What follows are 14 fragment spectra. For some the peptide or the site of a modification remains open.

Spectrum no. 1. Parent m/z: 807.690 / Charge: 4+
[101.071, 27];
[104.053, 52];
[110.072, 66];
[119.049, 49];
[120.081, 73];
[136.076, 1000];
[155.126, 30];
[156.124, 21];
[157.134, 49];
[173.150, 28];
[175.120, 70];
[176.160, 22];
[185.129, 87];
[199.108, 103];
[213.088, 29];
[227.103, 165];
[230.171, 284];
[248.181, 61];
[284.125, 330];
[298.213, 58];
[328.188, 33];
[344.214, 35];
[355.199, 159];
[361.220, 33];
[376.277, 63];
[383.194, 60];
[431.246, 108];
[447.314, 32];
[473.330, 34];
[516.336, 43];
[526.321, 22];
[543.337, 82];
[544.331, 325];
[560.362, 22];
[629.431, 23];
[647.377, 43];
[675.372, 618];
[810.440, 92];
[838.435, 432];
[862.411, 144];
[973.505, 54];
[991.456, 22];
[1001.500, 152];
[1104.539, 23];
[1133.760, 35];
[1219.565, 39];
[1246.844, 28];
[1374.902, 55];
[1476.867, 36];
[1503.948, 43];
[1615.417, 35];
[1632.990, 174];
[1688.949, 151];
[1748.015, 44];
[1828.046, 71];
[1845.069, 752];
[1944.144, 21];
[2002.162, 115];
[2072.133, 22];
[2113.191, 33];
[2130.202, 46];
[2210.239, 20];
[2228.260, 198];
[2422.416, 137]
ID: [TMT6plex]-NSLMYYPEGVPDEEQLFK[TMT6plex]K[TMT6plex]PR
Assignment confidence: 0.99
Formula: C139[13C]12H234N31[15N]3O41S
Calculated monoisotopic mass: 3226.7305 Da
Neutral mass: 3226.731 Da
Fragment annotation:
ion	m/z
immonium Y	136.08
y11+	1845.07
b4+	675.37
b5+	838.44
int PEG	284.13
b3+	544.33
tag ion	230.17
y9+	1632.99
int PE	227.10
b6+	1001.50
b2+	431.25
int PE-CO	199.11
a5+	810.44
immonium F	120.08
y11-NH3+	1828.05
y1+	175.12
int PEGV	383.19
y7+	1374.90
a6+	973.51
immonium M	104.05
y14+	2130.20
y10+	1748.02
y8+	1503.95
a3+	516.34
a4+	647.38
b1+	344.21
y5+	1133.76
y14-NH3+	2113.19
int PD	213.09
y6+	1246.84
immonium Q	101.07
y3+	629.43
b3-H2O+	526.32
y12+	1944.14
y15-NH3+	2210.24

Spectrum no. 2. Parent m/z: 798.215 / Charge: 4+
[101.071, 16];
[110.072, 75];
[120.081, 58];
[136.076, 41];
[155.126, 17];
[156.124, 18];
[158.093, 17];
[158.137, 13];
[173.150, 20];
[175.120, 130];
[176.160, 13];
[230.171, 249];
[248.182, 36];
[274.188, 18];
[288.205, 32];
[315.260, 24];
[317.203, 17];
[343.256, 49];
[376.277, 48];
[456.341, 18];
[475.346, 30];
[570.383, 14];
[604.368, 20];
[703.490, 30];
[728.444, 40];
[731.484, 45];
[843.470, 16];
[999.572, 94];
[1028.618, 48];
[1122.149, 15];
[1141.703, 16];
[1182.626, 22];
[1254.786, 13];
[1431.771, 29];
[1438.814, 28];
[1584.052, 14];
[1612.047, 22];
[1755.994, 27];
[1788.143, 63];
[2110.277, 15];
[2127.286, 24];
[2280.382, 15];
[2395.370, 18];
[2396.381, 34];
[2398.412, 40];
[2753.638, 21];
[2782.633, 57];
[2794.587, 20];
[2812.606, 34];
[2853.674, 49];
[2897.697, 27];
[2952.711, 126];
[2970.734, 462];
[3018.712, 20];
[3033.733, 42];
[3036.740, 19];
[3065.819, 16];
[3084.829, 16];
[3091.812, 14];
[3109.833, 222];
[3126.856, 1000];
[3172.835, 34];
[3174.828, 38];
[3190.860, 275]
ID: [TMT6plex]-SGK[TMT6plex]PAELLK[TMT6plex]M[Oxidation]FGIDRDAIAQAVR
Assignment confidence: 0.90
Formula: C133[13C]12H244N35[15N]3O39S
Calculated monoisotopic mass: 3188.8312 Da
Neutral mass: 3188.831 Da
Fragment annotation:
ion	m/z
tag ion	230.17
y1+	175.12
y9+	999.57
immonium F	120.08
b6+	1028.62
b3+	731.48
b16-CH4SO+	2398.41
y7+	728.44
y20-CH4SO+ iso1	2396.38
a3+	703.49
y13+	1431.77
b14-CH4SO+	2127.29
b9+	1612.05
y20-CH4SO+	2395.37
y2+	274.19
b1+	317.20
y1-NH3+	158.09
immonium Q	101.07
y8+	843.47
b7+	1141.70
a9+	1584.05
b8+	1254.79

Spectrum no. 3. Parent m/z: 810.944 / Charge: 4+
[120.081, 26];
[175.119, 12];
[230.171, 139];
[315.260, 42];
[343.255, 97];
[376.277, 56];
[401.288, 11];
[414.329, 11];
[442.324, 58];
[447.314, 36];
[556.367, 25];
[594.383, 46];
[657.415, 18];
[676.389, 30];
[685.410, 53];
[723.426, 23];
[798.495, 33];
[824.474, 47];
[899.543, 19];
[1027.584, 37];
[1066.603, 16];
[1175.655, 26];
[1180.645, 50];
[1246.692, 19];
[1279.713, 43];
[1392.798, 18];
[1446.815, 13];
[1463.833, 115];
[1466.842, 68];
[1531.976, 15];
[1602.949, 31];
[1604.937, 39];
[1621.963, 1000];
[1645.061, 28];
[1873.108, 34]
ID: [TMT6plex]-ALFDFNGNDEEDLPFK[TMT6plex]K[TMT6plex]GDILR
Assignment confidence: 0.60
Close rivals: anything else (prob. 0.40)
Neutral mass: 3239.747 Da
Fragment annotation:
ion	m/z
tag ion	230.17
b4+	676.39
y10+	1645.06
immonium F	120.08
y9+	1531.98
y1+	175.12
y3+	401.29

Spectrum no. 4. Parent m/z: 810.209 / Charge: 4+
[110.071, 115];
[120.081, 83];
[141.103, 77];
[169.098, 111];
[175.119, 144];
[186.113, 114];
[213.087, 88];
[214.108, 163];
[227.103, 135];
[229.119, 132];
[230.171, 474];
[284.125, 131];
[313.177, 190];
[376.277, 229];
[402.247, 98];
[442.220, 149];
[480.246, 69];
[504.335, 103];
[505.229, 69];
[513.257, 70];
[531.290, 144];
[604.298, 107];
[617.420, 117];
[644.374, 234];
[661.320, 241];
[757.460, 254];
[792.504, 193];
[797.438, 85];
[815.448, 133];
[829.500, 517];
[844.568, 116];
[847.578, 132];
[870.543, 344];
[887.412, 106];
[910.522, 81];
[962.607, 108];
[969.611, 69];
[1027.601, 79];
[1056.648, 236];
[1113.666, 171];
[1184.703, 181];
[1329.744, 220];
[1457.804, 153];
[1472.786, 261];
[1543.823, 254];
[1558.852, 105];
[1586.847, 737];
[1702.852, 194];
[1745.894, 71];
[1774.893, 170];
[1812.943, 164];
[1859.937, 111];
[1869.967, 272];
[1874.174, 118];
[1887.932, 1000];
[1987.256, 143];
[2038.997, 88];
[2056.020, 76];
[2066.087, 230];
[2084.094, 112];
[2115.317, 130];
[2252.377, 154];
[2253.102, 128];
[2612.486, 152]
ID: [TMT6plex]-TGVK[TMT6plex]PDASDQEPEGLTLLVPDIQK[TMT6plex]
Assignment confidence: 0.99
Formula: C135[13C]12H244N31[15N]3O46
Calculated monoisotopic mass: 3236.8113 Da
Neutral mass: 3236.807 Da
Fragment annotation:
ion	m/z
b11+	1586.85
y5+	829.50
tag ion	230.17
b14+	1869.97
b6+	1056.65
b16-H2O+	2066.09
y1+	376.28
b9+	1329.74
b13+	1812.94
b10+	1457.80
int PDA	284.13
y3+	617.42
b4+	844.57
b16+	2084.09
a11+	1558.85
y2+	504.34

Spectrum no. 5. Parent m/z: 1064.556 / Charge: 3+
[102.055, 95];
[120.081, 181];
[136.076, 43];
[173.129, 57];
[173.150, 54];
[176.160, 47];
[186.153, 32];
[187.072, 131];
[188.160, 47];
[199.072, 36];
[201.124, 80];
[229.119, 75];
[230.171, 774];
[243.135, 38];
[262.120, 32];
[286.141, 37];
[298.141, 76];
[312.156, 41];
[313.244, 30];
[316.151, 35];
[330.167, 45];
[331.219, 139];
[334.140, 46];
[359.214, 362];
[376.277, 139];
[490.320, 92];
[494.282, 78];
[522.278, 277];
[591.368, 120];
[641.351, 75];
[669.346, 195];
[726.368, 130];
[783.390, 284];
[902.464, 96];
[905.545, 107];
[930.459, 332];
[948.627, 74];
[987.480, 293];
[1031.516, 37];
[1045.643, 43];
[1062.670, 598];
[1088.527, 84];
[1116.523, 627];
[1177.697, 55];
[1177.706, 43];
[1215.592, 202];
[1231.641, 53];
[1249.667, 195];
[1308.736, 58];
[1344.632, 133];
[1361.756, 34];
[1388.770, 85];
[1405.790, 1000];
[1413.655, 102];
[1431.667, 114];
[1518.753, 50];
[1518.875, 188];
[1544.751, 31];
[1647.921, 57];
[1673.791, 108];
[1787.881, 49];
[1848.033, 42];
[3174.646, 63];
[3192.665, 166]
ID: [TMT6plex]-EYFGGFGEVESIELPMDNK[TMT6plex]TNK[TMT6plex]
Assignment confidence: 0.99
Formula: C135[13C]12H226N29[15N]3O44S
Calculated monoisotopic mass: 3190.6465 Da
Neutral mass: 3190.646 Da
Fragment annotation:
ion	m/z
y8+	1405.79
tag ion	230.17
b8+	1116.52
y5+	1062.67
b1+	359.21
b6+	930.46
b7+	987.48
b5+	783.39
b2+	522.28
b9+	1215.59
b3+	669.35
y9+	1518.88
immonium F	120.08
a1+	331.22
y1+	376.28
b10+	1344.63
int GE	187.07
b4+	726.37
y3+	591.37
b11+	1431.67
b13+	1673.79
b11-H2O+	1413.66
a6+	902.46
immonium E	102.06
y2+	490.32
y8-NH3+	1388.77
a8+	1088.53
int SI	201.12
a2+	494.28
int VES-H2O	298.14
a3+	641.35
int EV	229.12
y4+	948.63
y7+	1308.74
int SI-CO	173.13
y10+	1647.92
y6+	1177.70
int FGE	334.14
int ESI	330.17
immonium Y	136.08
y5-NH3+	1045.64
y12+	1848.03
int ESI-H2O	312.16
int IE	243.14
int GEV	286.14
int VES	316.15
int FGG	262.12
b12+	1544.75

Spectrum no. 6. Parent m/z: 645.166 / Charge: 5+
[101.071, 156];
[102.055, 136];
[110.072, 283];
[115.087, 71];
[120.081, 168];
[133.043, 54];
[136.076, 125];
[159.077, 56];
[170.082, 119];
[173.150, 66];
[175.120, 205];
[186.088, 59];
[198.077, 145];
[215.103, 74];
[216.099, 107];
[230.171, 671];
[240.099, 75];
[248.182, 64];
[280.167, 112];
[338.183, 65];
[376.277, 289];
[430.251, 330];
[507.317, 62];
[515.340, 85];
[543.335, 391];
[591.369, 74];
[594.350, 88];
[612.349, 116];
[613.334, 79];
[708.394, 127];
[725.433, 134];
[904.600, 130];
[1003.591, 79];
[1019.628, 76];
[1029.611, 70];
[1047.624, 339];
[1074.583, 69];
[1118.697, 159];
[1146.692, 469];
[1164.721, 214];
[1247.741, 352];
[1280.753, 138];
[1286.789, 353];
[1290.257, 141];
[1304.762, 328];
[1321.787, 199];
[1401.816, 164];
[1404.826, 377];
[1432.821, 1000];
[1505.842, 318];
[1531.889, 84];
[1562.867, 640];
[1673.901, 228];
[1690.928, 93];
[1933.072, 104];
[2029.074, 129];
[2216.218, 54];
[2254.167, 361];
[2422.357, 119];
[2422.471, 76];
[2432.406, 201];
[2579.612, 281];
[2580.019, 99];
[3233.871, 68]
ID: [TMT6plex]-NTSK[TMT6plex]GTVTGQVQGPEDK[TMT6plex]VNSMK[TMT6plex]
Assignment confidence: 0.99
Formula: C126[13C]16H241N33[15N]4O44S
Calculated monoisotopic mass: 3220.7897 Da
Neutral mass: 3220.794 Da
Fragment annotation:
ion	m/z
b10+	1432.82
tag ion	230.17
y10+	1562.87
b7+	1146.69
a10+	1404.83
b8+	1247.74
b6+	1047.62
b9+	1304.76
y9+	1505.84
y1+	376.28
y11-NH3+	1673.90
y6+	1164.72
a7+	1118.70
immonium Q	101.07
immonium E	102.06
y4+	708.39
y11+	1690.93
y3+	594.35
b11+	1531.89
a6+	1019.63
b6-H2O+	1029.61
y2+	507.32

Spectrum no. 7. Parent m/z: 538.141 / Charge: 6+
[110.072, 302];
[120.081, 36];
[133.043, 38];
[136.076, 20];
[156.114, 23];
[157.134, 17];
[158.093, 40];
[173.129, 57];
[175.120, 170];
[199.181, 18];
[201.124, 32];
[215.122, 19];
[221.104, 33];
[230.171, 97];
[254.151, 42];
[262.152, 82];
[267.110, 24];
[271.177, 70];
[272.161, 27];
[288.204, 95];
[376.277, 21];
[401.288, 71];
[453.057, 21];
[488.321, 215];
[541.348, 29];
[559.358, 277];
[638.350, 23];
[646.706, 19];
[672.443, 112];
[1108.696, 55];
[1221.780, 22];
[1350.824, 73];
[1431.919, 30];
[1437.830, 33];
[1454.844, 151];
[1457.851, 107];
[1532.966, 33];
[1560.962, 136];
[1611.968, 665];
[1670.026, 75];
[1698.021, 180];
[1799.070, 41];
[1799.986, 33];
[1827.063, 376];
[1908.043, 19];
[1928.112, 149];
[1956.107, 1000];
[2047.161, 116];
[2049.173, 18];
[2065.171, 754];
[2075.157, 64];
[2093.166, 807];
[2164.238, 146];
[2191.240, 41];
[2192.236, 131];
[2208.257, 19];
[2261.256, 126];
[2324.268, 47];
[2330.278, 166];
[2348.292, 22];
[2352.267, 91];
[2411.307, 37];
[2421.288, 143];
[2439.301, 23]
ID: [TMT6plex]-K[TMT6plex]VGTTEK[TMT6plex]EHEEHVC[Carbamidomethyl]SILASLLR
Assignment confidence: 0.99
Formula: C132[13C]12H242N35[15N]3O42S
Calculated monoisotopic mass: 3222.8003 Da
Neutral mass: 3222.802 Da
Fragment annotation:
ion	m/z
b11+	1956.11
b12+	2093.17
a12+	2065.17
b10+	1827.06
immonium H	110.07
y5+	559.36
y4+	488.32
b9+	1698.02
y1+	175.12
a11+	1928.11
a13+	2164.24
b15-H2O+	2421.29
b8+	1560.96
b13+	2192.24
y6+	672.44
tag ion	230.17
y2+	288.20
b14+	2352.27
a9+	1670.03
y3+	401.29
y2-NH3+	271.18
b12-H2O+	2075.16
int SI-CO	173.13
a14+	2324.27
int LAS-H2O	254.15
a10+	1799.07
y1-NH3+	158.09
immonium C(cam)	133.04
a15+	2411.31
a8+	1532.97
int SI	201.12
b7+	1431.92
y5-H2O+	541.35
int LAS	272.16
int EH	267.11
b15+	2439.30

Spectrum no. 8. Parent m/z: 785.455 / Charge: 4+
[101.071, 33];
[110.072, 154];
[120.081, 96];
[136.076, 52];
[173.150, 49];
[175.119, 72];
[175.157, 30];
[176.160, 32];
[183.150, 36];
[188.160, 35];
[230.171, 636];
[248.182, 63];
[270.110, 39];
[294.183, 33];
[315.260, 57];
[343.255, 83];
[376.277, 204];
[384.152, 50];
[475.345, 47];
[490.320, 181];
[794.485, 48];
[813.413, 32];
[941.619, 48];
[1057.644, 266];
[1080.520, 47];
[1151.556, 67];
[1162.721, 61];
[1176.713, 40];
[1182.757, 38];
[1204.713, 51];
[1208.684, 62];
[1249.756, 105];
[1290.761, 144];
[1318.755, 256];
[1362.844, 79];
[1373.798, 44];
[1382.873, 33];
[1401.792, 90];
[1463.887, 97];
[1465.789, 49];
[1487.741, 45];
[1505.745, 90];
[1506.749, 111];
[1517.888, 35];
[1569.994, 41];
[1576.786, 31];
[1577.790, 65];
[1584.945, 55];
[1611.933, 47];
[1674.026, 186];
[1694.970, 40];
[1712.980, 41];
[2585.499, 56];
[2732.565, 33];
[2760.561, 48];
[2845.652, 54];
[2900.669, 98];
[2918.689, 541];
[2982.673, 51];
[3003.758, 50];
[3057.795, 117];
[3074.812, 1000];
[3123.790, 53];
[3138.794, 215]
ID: [TMT6plex]-LQGGK[TMT6plex]DFNM[Oxidation]PLTISSLK[TMT6plex]DGGK[TMT6plex]
Assignment confidence: 0.99
Formula: C128[13C]16H240N30[15N]4O40S
Calculated monoisotopic mass: 3137.7930 Da
Neutral mass: 3137.791 Da
Fragment annotation:
ion	m/z
tag ion	230.17
b6+	1057.64
b8+	1318.76
p+	3138.79
y1+	376.28
y12+	1674.03
y3+	490.32
a8+	1290.76
y8+	1249.76
y10+	1463.89
immonium F	120.08
b9-CH4SO+	1401.79
b1+	343.26
y9+	1362.84
y7+	1162.72
a1+	315.26
b18-CH4SO+	2585.50
b7+	1204.71
b9+	1465.79
b11-CH4SO+	1611.93
b12-CH4SO+	1712.98
a7+	1176.71
y20-CH4SO+	2732.57
immonium Q	101.07

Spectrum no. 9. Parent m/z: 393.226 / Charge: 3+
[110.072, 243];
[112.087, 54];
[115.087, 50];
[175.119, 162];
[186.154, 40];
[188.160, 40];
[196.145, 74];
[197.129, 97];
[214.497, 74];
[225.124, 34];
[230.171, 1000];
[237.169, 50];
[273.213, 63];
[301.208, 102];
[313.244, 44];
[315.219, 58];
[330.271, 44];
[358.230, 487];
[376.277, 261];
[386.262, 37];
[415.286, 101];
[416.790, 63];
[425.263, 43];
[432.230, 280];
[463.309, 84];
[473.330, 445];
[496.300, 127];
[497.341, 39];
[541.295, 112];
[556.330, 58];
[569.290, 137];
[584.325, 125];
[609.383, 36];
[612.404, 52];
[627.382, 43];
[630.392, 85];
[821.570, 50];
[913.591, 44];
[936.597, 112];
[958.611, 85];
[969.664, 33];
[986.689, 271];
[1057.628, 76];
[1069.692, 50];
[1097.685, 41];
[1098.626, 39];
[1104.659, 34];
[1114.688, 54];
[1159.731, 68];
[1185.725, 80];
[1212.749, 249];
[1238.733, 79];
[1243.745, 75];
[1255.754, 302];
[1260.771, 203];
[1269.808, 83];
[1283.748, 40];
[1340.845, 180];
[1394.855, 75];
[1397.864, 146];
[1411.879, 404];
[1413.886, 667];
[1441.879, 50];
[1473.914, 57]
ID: [TMT6plex]-SDHLALHR
Assignment confidence: 0.90
Formula: C48[13C]4H85N16[15N]O14
Calculated monoisotopic mass: 1176.6566 Da
Neutral mass: 1176.656 Da
Fragment annotation:
ion	m/z
tag ion	230.17
b2+	432.23
immonium H	110.07
y1+	175.12
b3+	569.29
y4+	496.30
a3+	541.30
immonium R-NH3	112.09
y3+	425.26
y5+	609.38

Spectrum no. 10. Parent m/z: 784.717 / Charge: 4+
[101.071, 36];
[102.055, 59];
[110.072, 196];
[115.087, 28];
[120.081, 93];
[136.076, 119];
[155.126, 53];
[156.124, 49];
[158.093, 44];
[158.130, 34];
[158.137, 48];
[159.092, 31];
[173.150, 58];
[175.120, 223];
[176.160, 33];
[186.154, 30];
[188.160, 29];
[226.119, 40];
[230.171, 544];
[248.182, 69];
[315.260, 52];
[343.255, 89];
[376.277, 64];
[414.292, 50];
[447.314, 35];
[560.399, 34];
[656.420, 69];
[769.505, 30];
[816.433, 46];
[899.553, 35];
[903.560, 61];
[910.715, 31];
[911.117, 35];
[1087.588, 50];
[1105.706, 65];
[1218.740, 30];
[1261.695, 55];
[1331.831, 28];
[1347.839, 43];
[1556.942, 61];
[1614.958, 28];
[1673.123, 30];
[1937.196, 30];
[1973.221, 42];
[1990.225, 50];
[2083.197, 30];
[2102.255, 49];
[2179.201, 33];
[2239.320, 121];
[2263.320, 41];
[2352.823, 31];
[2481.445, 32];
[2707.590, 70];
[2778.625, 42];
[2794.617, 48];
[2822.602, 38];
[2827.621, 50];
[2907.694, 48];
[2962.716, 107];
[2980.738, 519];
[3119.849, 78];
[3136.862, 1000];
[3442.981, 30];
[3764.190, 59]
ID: [TMT6plex]-LALELEHEK[TMT6plex]GK[TMT6plex]LTGLGQSNAALR
Assignment confidence: 0.90
Formula: C130[13C]12H242N35[15N]3O40
Calculated monoisotopic mass: 3134.8384 Da
Neutral mass: 3134.839 Da
Fragment annotation:
ion	m/z
tag ion	230.17
y1+	175.12
immonium H	110.07
b1+	343.26
b4+	656.42
immonium E	102.06
a1+	315.26
y11+	1087.59
b2+	414.29
y8+	816.43
y1-NH3+	158.09
immonium Q	101.07
b5+	769.51
y14+	1614.96

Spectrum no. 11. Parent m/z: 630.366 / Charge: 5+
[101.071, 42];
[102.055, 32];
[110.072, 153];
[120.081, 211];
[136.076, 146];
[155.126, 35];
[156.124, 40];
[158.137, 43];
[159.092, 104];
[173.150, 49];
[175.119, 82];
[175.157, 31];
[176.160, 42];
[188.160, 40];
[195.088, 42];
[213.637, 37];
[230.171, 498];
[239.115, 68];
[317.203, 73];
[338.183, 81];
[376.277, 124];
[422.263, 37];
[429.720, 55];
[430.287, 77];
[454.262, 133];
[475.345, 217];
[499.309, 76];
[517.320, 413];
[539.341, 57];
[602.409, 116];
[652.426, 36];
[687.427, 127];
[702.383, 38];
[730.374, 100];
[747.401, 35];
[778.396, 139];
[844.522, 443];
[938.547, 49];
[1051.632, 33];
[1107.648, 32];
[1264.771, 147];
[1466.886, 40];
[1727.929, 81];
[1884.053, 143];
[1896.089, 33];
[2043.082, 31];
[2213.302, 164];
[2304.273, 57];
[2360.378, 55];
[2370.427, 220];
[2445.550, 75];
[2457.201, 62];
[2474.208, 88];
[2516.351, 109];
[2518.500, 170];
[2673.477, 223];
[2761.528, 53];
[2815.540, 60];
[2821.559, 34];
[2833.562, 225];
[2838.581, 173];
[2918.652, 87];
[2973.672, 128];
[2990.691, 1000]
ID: [TMT6plex]-GFTQDFK[TMT6plex]EK[TMT6plex]DGYK[TMT6plex]PDVK[TMT6plex]
Assignment confidence: 0.90
Formula: C131[13C]20H236N27[15N]5O39
Calculated monoisotopic mass: 3146.7990 Da
Neutral mass: 3146.794 Da
Fragment annotation:
ion	m/z
tag ion	230.17
b15+	2673.48
y12+	2370.43
y2+	475.35
immonium F	120.08
y7+	1264.77
immonium Y	136.08
b10+	1884.05
b5+	778.40
y4+	687.43
y1+	376.28
immonium Q	101.07
y7+++	422.26
immonium E	102.06

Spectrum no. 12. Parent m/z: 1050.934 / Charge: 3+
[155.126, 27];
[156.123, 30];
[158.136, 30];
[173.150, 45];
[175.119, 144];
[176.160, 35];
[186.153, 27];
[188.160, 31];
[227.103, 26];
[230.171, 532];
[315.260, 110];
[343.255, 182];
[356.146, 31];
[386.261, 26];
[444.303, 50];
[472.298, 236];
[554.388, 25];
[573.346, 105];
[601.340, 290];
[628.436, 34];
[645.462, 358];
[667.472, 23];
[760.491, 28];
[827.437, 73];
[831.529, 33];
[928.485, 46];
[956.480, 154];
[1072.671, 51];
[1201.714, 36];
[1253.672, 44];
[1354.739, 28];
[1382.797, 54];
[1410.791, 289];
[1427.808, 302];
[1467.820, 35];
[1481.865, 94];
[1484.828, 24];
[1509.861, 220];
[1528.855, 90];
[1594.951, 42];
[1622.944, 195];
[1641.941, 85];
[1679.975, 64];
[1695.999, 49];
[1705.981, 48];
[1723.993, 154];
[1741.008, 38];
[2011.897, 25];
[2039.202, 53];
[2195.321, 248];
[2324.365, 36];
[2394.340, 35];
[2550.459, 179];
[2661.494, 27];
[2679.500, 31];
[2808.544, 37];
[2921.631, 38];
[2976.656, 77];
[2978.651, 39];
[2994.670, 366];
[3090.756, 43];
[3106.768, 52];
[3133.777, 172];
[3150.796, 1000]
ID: [TMT6plex]-LEEPEEPK[TMT6plex]VLTPEEQLADK[TMT6plex]LR
Assignment confidence: 0.99
Formula: C132[13C]12H239N30[15N]3O44
Calculated monoisotopic mass: 3149.7792 Da
Neutral mass: 3149.780 Da
Fragment annotation:
ion	m/z
p+	3150.80
tag ion	230.17
y3+	645.46
y10+	1427.81
b3+	601.34
b8+	1410.79
y15+	2195.32
b2+	472.30
b9+	1509.86
b10+	1622.94
b1+	343.26
y18+	2550.46
b11+	1723.99
b6+	956.48
y1+	175.12
a1+	315.26
a3+	573.35
a9+	1481.87
y11+	1528.86
y12+	1641.94
b5+	827.44
a8+	1382.80
y7+	1072.67
a2+	444.30
a11+	1696.00
b11-H2O+	1705.98
a6+	928.49
b18++	1253.67
a10+	1594.95
y13+	1741.01
y20+	2808.54
y16+	2324.37
y8+	1201.71
y3-NH3+	628.44
y5+	831.53
y19+	2679.50
int EEP	356.15
y4+	760.49
y19-H2O+	2661.49
int EP	227.10
int PK[TMT6plex]V	554.39
int PK[TMT6plex]VL	667.47

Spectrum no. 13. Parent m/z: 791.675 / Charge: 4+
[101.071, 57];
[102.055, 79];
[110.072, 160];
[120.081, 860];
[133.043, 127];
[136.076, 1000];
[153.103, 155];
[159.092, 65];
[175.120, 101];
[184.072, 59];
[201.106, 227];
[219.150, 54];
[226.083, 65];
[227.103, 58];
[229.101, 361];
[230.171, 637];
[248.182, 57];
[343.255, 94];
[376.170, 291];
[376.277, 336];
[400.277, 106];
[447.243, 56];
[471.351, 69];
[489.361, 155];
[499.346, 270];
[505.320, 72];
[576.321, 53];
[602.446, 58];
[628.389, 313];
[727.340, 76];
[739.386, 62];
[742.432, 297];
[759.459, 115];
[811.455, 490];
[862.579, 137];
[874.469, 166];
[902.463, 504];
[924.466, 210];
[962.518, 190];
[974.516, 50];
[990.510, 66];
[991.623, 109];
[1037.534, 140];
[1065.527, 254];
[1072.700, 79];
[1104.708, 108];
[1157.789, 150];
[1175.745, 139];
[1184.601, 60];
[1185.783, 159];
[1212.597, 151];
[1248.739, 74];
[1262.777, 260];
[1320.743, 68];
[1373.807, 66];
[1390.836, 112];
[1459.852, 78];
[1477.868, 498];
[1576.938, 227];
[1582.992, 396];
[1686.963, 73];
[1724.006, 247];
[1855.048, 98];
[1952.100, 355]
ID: [TMT6plex]-LGVENC[Carbamidomethyl]YFPMFVSQSALEK[TMT6plex]EK[TMT6plex]
Assignment confidence: 0.99
Formula: C135[13C]12H230N29[15N]3O40S2
Calculated monoisotopic mass: 3162.6702 Da
Neutral mass: 3162.671 Da
Fragment annotation:
ion	m/z
immonium Y	136.08
immonium F	120.08
tag ion	230.17
b6+	902.46
y9+	1477.87
int PM	229.10
y13+	1952.10
y1+	376.28
b4+	628.39
b5+	742.43
int FPM	376.17
b3+	499.35
y7+	1262.78
b7+	1065.53
y11+	1724.01
int PM-CO	201.11
y10+	1576.94
a6+	874.47
b8+	1212.60
a7+	1037.53
y6+	1175.75
y3+	862.58
immonium C(cam)	133.04
y8+	1390.84
y4+	991.62
y5+	1104.71
b2+	400.28
y12+	1855.05
b1+	343.26
immonium E	102.06
y9-H2O+	1459.85
y2+	505.32
a3+	471.35
y8-NH3+	1373.81
a8+	1184.60
immonium Q	101.07

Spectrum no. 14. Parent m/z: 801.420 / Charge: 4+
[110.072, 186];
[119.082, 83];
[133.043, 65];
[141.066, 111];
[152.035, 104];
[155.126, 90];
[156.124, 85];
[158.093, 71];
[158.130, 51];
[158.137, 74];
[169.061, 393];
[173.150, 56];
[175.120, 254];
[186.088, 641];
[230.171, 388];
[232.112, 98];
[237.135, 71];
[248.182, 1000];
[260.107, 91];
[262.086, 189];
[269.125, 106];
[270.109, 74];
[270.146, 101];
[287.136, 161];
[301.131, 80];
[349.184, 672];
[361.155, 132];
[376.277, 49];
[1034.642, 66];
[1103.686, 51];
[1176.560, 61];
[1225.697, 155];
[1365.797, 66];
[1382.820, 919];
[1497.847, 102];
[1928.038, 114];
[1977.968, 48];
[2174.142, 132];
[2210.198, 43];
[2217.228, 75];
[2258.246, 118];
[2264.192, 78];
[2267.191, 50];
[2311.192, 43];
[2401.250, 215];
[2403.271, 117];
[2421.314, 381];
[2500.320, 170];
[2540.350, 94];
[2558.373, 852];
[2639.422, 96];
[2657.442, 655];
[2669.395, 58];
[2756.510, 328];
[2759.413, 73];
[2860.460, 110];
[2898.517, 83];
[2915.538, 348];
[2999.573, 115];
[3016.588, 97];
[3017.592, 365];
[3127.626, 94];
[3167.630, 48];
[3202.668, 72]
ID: [TMT6plex]-GQTC[Carbamidomethyl]VVHYTGMLEDGK[TMT6plex]K[TMT6plex]FDSSR
Assignment confidence: 0.60
Close rivals: anything else (prob. 0.40)
Neutral mass: 3201.651 Da
Fragment annotation:
ion	m/z
y8+	1382.82
y3+	349.18
tag ion	230.17
y1+	175.12
immonium H	110.07
int TC[Carbamidomethyl]V	361.16
y15-H2O+	2174.14
y13+	1928.04
y9+	1497.85
p+	3202.67
y1-NH3+	158.09
y8-NH3+	1365.80
immonium C(cam)	133.04
y16-H2O+	2311.19

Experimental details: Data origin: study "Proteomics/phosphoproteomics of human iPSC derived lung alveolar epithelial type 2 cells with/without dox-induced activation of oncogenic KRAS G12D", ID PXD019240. The sample under study is from Homo sapiens. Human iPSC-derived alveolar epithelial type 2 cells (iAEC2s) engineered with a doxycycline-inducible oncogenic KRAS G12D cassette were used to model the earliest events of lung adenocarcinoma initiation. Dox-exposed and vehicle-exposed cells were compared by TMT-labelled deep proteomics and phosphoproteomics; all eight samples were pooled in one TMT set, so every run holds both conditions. The protease here was trypsin. The mass spectrometer used for acquisition was Q Exactive HF-X. Note that fragments of known charge are reported as if singly charged.